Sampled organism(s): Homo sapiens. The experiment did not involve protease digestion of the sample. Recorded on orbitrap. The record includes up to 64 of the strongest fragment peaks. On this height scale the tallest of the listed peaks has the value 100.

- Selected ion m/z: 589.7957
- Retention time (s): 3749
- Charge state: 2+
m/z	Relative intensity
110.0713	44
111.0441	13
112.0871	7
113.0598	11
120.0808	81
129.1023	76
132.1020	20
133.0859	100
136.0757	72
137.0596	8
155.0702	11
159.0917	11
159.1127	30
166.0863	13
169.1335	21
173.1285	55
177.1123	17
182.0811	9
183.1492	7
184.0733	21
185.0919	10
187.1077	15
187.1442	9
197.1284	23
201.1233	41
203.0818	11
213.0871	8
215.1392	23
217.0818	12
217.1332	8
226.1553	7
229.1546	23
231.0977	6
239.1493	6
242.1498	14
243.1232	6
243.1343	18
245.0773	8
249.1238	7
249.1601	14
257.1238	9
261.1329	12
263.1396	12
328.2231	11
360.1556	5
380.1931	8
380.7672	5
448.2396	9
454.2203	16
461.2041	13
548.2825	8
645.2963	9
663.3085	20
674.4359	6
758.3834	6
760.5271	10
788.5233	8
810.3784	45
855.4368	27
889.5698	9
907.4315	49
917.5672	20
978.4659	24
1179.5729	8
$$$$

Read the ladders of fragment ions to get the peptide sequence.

A precursor at m/z 589.7957 with charge 2+ means a neutral mass of 1177.577 Da.

We read the y series from the C-terminus, starting from water plus a proton (19.018):
y1 166.0863: +147.0685 = F
y2 263.1396: +97.0533 = P
y4 548.2825: +285.1429 = a gap that fits E + R, or V + W (order open)
y5 663.3085: +115.0260 = D
y6 810.3784: +147.0699 = F
y7 907.4315: +97.0531 = P
y8 978.4659: +71.0344 = A
Beyond the last y ion, up to the whole peptide (MH+): 200.12 = a gap that fits L/I + S, or T + V (order open)

Putting the steps together: [200.12]APFD[285.1429]PF. This is not a full sequence.

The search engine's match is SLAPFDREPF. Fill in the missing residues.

The gap of 200.12 is SL, calculated 200.116.
The gap of 285.1429 is RE, calculated 285.144.
The whole peptide comes to 1177.577 Da, against 1177.577 measured.

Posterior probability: 0.99
Ion assignments:
mz,ion
112.0871,R-NH3 immonium
120.0808,F immonium
166.0863,y1
173.1285,a2
201.1233,b2
263.1396,y2
360.1556,internal PFD
454.2203,y7++
548.2825,y4
645.2963,y5-H2O
663.3085,y5
810.3784,y6
907.4315,y7
978.4659,y8